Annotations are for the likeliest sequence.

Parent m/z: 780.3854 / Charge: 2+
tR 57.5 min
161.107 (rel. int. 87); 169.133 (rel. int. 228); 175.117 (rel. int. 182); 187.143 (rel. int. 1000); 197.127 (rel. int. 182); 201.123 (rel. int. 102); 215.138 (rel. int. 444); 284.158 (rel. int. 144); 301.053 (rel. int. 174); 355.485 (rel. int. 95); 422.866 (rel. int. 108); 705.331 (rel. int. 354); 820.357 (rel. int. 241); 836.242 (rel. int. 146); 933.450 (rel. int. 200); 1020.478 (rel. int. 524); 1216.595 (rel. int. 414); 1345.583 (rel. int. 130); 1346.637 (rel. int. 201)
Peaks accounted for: 175.117 is y1, 187.143 is a2, 197.127 is b2-H2O, 201.123 is SI internal, 215.138 is b2, 284.158 is PVS internal, 705.331 is y6, 820.357 is y7, 933.450 is y8, 1020.478 is y9, 1216.595 is y11
Candidate peptides:
#1 TIEPVSIDNGVMER, high
Modifications: none | Monoisotopic mass: 1558.7661 Da | Cleavages seen: 7 of 13 | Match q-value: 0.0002 | Protein: mannose-1-phosphate guanylyltransferase (cpsB, A0A0K2GG84) | Taxon: Nitrospira moscoviensis | Order not shown by the fragments: T1-I2, P4-V5, N9-E13

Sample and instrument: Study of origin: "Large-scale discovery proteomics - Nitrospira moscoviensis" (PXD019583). Sample: Nitrospira moscoviensis. Sample conditions: run type: fraction series; strain: M-1; genome: NZ_CP011801.1; material: cells; medium: NOB mineral salts medium with nitrite; setting: membrane bioreactor, steady state; extract: soluble protein fraction, high pH reversed-phase fractionated; fraction: high pH fraction 2. Enzymatic digestion was performed using trypsin. Data acquired on Q Exactive.